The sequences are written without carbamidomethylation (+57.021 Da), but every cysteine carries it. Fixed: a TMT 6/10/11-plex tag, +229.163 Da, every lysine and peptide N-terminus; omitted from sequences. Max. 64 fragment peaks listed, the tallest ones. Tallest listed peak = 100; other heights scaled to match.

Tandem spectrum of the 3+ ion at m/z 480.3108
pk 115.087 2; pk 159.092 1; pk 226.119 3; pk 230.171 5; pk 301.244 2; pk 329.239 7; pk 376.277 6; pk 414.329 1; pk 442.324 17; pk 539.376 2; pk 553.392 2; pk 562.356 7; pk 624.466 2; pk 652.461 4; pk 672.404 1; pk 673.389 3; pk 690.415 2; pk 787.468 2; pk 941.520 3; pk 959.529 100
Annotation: 376.277 = y1+ +K; 562.356 = y2+ +W; 690.415 = y3+ +Q; 787.468 = y4+ +P; 329.239 = b1+ +V; 442.324 = b2+ +I; 539.376 = b3+ +P; 652.461 = b4+ +L; 672.404 = y3-H2O+; 673.389 = y3-NH3+; 301.244 = a1+; 414.329 = a2+; 624.466 = a4+; 159.092 = W immonium; 230.171 = intact tag
Best hit: VIPLPQWK (confidence 99%)
Share of listed intensity explained: 36% | Bond coverage: 7 of 7 | Protein: SAGA-associated factor 29 (SGF29, Q96ES7) | Position in protein: 210-217 | Species: Homo sapiens | Stretches of unproven order: none

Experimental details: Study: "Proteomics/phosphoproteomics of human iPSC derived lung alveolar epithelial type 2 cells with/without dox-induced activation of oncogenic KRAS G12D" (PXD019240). Sampled organism(s): Homo sapiens. Recorded for this sample: strain: iPSC line with NKX2-1 GFP and SFTPC tdTomato reporters; material: iPSC-derived alveolar epithelial type 2 cells; genotype: doxycycline-inducible KRAS G12D in AAVS1; extract: whole proteome; tmt mix: doxycycline vs vehicle. Protein cleavage by trypsin. Which instrument? Q Exactive HF-X. Processing: isotope clusters collapsed and converted to charge 1; other peaks left as measured.